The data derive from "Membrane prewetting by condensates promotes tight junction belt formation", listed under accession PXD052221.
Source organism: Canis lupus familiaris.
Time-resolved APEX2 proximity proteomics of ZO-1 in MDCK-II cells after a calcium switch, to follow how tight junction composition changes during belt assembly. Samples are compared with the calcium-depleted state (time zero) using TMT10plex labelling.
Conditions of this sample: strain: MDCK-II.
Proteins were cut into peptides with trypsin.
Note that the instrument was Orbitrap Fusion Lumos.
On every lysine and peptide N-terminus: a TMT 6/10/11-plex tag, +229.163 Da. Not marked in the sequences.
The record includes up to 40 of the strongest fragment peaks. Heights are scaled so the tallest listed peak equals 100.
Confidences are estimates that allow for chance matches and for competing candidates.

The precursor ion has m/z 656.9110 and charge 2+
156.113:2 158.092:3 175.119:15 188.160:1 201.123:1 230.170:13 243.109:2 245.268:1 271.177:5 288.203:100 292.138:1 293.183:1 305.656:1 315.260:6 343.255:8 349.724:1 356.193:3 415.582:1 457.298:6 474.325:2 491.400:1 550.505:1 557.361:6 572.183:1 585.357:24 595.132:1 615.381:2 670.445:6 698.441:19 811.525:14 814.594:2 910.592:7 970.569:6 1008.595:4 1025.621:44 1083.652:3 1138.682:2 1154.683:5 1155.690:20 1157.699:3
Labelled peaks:
175.119: y1
288.203: y2
615.381: y5
970.569: y8
343.255: b1
457.298: b2
585.357: b3
698.441: b4
811.525: b5
910.592: b6
1025.621: b7
158.092: y1-17
271.177: y2-17
1008.595: b7-17
315.260: a1
557.361: a3
670.445: a4
243.109: int. NQ
356.193: int. NQI
230.170: whole tag
Proposed peptide: LNQILVDIR
Confidence in the match: very high
Molecular formula: C56[13C]4H106N15[15N]O16
Matched intensity: 85%
Backbone bonds with an ion: 8 of 8
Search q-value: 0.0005
Protein match: Anillin (ANLN, A0A8C0MBQ2)